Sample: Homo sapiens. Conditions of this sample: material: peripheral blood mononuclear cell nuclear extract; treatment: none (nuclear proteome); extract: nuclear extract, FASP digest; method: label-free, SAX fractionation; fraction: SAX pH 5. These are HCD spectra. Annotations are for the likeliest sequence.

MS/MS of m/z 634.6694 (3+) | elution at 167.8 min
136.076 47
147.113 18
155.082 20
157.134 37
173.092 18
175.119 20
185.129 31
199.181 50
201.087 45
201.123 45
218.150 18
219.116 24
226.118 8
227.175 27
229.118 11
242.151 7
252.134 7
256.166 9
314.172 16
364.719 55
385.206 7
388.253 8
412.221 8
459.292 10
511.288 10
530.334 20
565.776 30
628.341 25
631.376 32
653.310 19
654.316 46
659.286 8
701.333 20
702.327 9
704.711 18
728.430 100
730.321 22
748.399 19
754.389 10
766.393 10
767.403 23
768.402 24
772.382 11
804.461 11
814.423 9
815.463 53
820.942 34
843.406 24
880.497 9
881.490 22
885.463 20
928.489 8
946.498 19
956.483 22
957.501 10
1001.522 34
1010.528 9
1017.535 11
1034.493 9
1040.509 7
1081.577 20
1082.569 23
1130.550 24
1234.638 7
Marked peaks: 147.113 [y1 +K], 218.150 [y2 +A], 388.253 [y4 +AV], 459.292 [y5 +A], 530.334 [y6 +A], 631.376 [y7 +T], 728.430 [y8 +P], 364.719 [y8 2+], 815.463 [y9 +S], 946.498 [y10 +M], 1017.535 [y11 +A], 227.175 [b2 +IL], 701.333 [b6], 814.423 [b7 +L], 885.463 [b8 +A], 956.483 [b9 +A], 201.123 [y2-NH3], 928.489 [y10-H2O], 199.181 [a2], 242.151 [int. AAV], 256.166 [int. LAA], 314.172 [int. ELA], 385.206 [int. ELAA], 412.221 [int. PTAAA], 511.288 [int. PTAAAV]
Best candidate: ILSEEELAAMSPTAAAVAK - firm, 99%
Modified residues: none
Elemental formula: C82H140N20O29S
Monoisotopic mass: 1900.9816 Da
Intensity explained: 44%
Bond coverage: 13 of 18
Neutral mass: 1900.986 Da